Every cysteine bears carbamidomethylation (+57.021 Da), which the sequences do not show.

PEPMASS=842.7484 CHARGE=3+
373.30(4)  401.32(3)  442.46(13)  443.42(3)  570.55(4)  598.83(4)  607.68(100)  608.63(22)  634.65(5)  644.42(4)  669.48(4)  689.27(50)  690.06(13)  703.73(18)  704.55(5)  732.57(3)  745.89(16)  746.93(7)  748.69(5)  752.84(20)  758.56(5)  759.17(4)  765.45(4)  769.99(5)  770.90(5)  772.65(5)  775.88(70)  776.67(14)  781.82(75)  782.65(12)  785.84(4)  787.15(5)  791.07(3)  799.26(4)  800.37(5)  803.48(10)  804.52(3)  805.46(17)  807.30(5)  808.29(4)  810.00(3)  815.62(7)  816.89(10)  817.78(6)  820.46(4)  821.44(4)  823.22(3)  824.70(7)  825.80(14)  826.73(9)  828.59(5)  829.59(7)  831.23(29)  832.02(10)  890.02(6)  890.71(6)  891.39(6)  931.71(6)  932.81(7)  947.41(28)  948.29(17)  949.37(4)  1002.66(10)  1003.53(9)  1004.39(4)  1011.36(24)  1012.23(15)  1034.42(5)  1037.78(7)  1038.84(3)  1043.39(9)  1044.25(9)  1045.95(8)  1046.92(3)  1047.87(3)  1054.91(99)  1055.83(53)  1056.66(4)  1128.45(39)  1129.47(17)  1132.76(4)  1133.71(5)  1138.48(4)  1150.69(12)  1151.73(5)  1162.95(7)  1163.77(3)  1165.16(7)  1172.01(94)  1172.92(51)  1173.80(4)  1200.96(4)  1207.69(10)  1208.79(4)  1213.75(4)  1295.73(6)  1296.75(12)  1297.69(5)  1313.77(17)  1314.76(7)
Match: unknown

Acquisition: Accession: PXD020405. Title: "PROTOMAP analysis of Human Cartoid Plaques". The sample derives from Homo sapiens. Experimental condition: material: carotid atherosclerotic plaque tissue; clinical group: carotid atherosclerosis; method: SDS-PAGE in-gel tryptic digest, label-free LC-MS/MS; fraction: gel band 9. Cleaved with trypsin. Fragmentation method: CID. The fragment scans are low resolution (about ±0.5 m/z).